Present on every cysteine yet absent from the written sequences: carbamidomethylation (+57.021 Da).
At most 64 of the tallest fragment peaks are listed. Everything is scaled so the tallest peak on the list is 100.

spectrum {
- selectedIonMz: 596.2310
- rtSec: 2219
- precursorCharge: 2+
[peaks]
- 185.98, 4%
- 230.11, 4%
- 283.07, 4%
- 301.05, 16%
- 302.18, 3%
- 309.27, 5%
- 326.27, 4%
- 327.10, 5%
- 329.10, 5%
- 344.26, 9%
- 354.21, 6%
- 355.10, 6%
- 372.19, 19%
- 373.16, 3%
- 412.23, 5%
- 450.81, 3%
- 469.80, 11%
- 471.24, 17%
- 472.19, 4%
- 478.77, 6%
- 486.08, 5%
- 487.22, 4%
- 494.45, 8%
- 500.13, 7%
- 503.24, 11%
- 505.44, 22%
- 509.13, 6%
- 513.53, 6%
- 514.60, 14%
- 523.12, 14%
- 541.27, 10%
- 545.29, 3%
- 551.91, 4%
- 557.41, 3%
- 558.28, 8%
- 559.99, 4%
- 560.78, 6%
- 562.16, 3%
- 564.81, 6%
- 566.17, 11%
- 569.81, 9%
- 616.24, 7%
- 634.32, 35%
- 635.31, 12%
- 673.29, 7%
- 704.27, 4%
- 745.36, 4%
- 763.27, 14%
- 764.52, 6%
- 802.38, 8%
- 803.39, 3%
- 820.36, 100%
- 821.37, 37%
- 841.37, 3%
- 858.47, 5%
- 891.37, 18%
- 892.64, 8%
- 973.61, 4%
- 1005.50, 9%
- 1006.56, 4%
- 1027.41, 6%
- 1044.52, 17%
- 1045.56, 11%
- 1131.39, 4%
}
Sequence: ADNAGEYHDAE [99%]
Chemical formula: C48H66N14O22; Precursor error: -0.1 ppm; Cleavages seen: 9 of 10; Protein match: Plasma membrane ATPase 1 (pma1, P09627); Residues: 2-12; Observed mass: 1190.447 Da; Residues the ladder does not order: D9-A10
Explained peaks:
- y(4), 471.24
- y(5), 634.32
- y(6), 763.27
- y(7), 820.36
- y(8), 891.37
- y(9), 1005.50
- y(9)^2, 503.24
- y(10)^2, 560.78
- b(3), 301.05
- b(4), 372.19
- b(6), 558.28
- b(8), 858.47
- b(10), 1044.52
- y(5)-18, 616.24
- y(6)-18, 745.36
- y(7)-18, 802.38
- b(3)-18, 283.07
- b(4)-18, 354.21
- b(4)-17, 355.10
- b(5)-17, 412.23
- b(6)-17, 541.27
- b(7)-17, 704.27
- b(8)-17, 841.37
- b(10)-17, 1027.41
- a(4), 344.26
- b(4)+i, 373.16
- y(4)+i, 472.19
- y(5)+i, 635.31
- y(7)-18+i, 803.39
- y(7)+i, 821.37
- y(9)+i, 1006.56
- b(10)+i, 1045.56

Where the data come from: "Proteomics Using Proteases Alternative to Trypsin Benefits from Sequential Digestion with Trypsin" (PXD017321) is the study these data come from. The biological source of the sample is Schizosaccharomyces pombe OY26. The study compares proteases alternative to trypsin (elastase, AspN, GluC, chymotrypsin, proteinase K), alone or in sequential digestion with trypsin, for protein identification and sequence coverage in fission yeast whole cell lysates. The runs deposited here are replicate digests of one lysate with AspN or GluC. Recorded for this sample: strain: oy26; material: whole cell lysate; extract: in-gel digest with GluC. The protease used was Glu-C. Recorded with CID fragmentation (instrument: LTQ Orbitrap Elite). MS2 resolution: low (0.5 m/z tolerance).